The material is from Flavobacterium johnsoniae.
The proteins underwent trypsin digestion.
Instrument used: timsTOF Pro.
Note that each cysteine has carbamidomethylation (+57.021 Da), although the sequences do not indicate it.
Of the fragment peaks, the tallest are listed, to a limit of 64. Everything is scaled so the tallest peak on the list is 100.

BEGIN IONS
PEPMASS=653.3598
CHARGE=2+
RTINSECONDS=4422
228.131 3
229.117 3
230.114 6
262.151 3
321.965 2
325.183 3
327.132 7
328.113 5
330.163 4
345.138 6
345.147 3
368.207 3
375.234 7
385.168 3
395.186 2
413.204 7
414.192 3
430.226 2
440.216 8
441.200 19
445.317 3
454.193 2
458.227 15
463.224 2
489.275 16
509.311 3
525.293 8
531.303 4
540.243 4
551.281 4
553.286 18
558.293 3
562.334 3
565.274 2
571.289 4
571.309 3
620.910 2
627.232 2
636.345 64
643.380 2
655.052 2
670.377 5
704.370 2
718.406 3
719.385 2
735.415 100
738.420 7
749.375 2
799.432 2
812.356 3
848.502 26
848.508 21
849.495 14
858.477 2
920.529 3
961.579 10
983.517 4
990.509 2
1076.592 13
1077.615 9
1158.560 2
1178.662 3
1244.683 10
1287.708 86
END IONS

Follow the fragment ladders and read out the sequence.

The 2+ precursor ion, m/z 653.3598, has neutral mass 1304.705 Da.

y fragments, read from the C-terminus, starting with one water and one proton (19.018):
y2 262.151: +243.133 = a gap consistent with D + K, or R + S
y3 375.234: +113.083 = L/I
y4 489.275: +114.041 = N
y5 636.345: +147.070 = F
y6 735.415: +99.070 = V
y7 848.502: +113.087 = L/I
y8 961.579: +113.077 = L/I
y9 1076.592: +115.013 = D
Subtract the last y ion from the whole peptide (MH+): 229.12 = a gap consistent with Q + T

b series, N-terminal end first, starting from the mass of a proton (1.007):
b2 230.114: +229.107 = a gap consistent with Q + T
b3 345.138: +115.024 = D
b4 458.227: +113.089 = L/I
b5 571.309: +113.082 = L/I
b6 670.377: +99.068 = V

Sequence with mass gaps: (229.107 Da)DLLVFNL(243.133 Da). Read L as L or I.

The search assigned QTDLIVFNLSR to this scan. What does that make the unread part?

The gap of 229.107 is QT, calculated 229.106.
The gap of 243.133 is SR, calculated 243.133.
Its calculated mass is 1304.709 Da, and the precursor gives 1304.705.

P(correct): 99%
Identified fragments:
  229.117 int(DL)
  230.114 b2+
  262.151 y2+
  327.132 b3-H2O+
  328.113 b3-NH3+
  330.163 int(TDL)
  345.138 b3+
  368.207 y6++
  375.234 y3+
  430.226 a4+
  440.216 b4-H2O+
  441.200 b4-NH3+
  458.227 b4+
  489.275 y4+
  571.309 b5+
  636.345 y5+
  670.377 b6+
  735.415 y6+
  799.432 b7-H2O+
  848.502 y7+
  961.579 y8+
  1076.592 y9+